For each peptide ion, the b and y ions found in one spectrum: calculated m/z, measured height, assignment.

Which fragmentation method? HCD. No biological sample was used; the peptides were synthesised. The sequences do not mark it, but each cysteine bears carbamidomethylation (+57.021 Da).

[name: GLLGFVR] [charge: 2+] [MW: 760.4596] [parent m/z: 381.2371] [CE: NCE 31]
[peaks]
1. 171.1128 : 180 [b(2)]
2. 175.1190 : 200 [y(1)]
3. 274.1874 : 50 [y(2)]
4. 421.2558 : 120 [y(3)]
5. 478.2773 : 1000 [y(4)]
6. 591.3613 : 830 [y(5)]

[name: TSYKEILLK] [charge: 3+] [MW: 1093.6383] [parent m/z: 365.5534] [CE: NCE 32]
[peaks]
1. 147.1128 : 1000 [y(1)]
2. 187.1441 : 10 [y(3)++]
3. 189.0870 : 160 [b(2)]
4. 260.1969 : 690 [y(2)]
5. 372.2549 : 100 [y(6)++]
6. 373.2809 : 340 [y(3)]
7. 453.7866 : 60 [y(7)++]
8. 480.2453 : 40 [b(4)]
9. 486.3650 : 160 [y(4)]
10. 497.3026 : 40 [y(8)++]
11. 609.2878 : 120 [b(5)]
12. 615.4076 : 290 [y(5)]
13. 722.3719 : 30 [b(6)]
14. 743.5026 : 290 [y(6)]
15. 906.5659 : 10 [y(7)]

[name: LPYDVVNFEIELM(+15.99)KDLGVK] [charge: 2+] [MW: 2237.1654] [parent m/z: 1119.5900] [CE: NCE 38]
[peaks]
1. 147.1128 : 190 [y(1)]
2. 211.1441 : 400 [b(2)]
3. 246.1812 : 80 [y(2)]
4. 303.2027 : 190 [y(3)]
5. 374.2074 : 290 [b(3)]
6. 416.2867 : 350 [y(4)]
7. 489.2344 : 1000 [b(4)]
8. 531.3137 : 260 [y(5)]
9. 588.3028 : 380 [b(5)]
10. 659.4086 : 380 [y(6)]
11. 687.3712 : 110 [b(6)]
12. 801.4141 : 80 [b(7)]
13. 806.4440 : 100 [y(7)]
14. 919.5281 : 100 [y(8)]
15. 948.4825 : 20 [b(8)]
16. 1048.5707 : 100 [y(9)]
17. 1077.5251 : 60 [b(9)]
18. 1161.6548 : 70 [y(10)]
19. 1290.6974 : 80 [y(11)]
20. 1437.7657 : 40 [y(12)]
21. 1551.8087 : 30 [y(13)]